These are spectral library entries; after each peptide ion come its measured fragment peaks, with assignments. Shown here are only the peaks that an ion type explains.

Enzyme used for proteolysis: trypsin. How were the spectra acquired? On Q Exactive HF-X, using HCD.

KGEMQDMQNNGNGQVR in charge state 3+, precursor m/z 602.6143
101.073 -> I=281 imm(Q)
104.055 -> I=470 imm(M)
175.121 -> I=328 y1+
229.097 -> I=65 NN internal
260.110 -> I=99 MQ internal
274.191 -> I=176 y2+
315.170 -> I=96 b3+
345.155 -> I=91 b6++
375.138 -> I=80 MQD internal
446.212 -> I=193 b4+
459.273 -> I=600 y4+
557.246 -> I=73 b5-NH3+
573.318 -> I=347 y5+
574.276 -> I=176 b5+
580.235 -> I=75 b10-NH3++
608.749 -> I=67 b11-NH3++
613.312 -> I=92 y6-NH3+
630.340 -> I=826 y6+
671.289 -> I=66 b6-H2O+
672.281 -> I=92 b6-NH3+
689.301 -> I=999 b6+
727.357 -> I=151 y7-NH3+
744.386 -> I=408 y7+
820.344 -> I=480 b7+
841.405 -> I=327 y8-NH3+
858.429 -> I=447 y8+
948.405 -> I=244 b8+
969.464 -> I=124 y9-NH3+
1062.448 -> I=111 b9+
Confidence: confident, 99%

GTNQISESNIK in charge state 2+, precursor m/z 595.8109
102.057 -> I=74 imm(E)
129.104 -> I=753 y1-H2O+
130.088 -> I=90 y1-NH3+
131.083 -> I=98 a2+
141.068 -> I=79 b2-H2O+
147.115 -> I=212 y1+
159.079 -> I=83 b2+
242.190 -> I=65 y2-H2O+
243.112 -> I=299 NQ internal
255.112 -> I=80 b3-H2O+
383.171 -> I=75 b4-H2O+
384.157 -> I=68 b4-NH3+
401.184 -> I=121 b4+
461.279 -> I=139 y4+
586.802 -> I=83 precursor-H2O++
590.322 -> I=126 y5+
677.355 -> I=999 y6+
790.442 -> I=471 y7+
918.494 -> I=100 y8+
1032.538 -> I=70 y9+
Confidence: confident, 99%

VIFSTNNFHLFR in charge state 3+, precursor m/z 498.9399
120.083 -> I=363 imm(F)
175.121 -> I=159 y1+
185.167 -> I=999 a2+
207.116 -> I=382 FS-CO internal
213.162 -> I=320 b2+
235.111 -> I=255 FS internal
322.192 -> I=162 y2+
435.278 -> I=146 y3+
474.253 -> I=65 y7++
524.777 -> I=141 y8++
568.291 -> I=169 y9++
572.339 -> I=207 y4+
633.315 -> I=86 y10-NH3++
641.831 -> I=145 y10++
719.406 -> I=134 y5+
833.447 -> I=101 y6+
947.493 -> I=93 y7+
1048.547 -> I=92 y8+
Confidence: confident, 99%

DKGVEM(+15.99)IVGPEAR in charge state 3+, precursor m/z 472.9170
175.122 -> I=215 y1+
236.632 -> I=128 y4++
246.159 -> I=185 y2+
338.657 -> I=154 b6++
375.206 -> I=67 y3+
529.279 -> I=999 y5+
612.306 -> I=110 b6-CH4SO+
628.349 -> I=285 y6+
676.305 -> I=258 b6+
789.392 -> I=167 b7+
Confidence: confident, 99%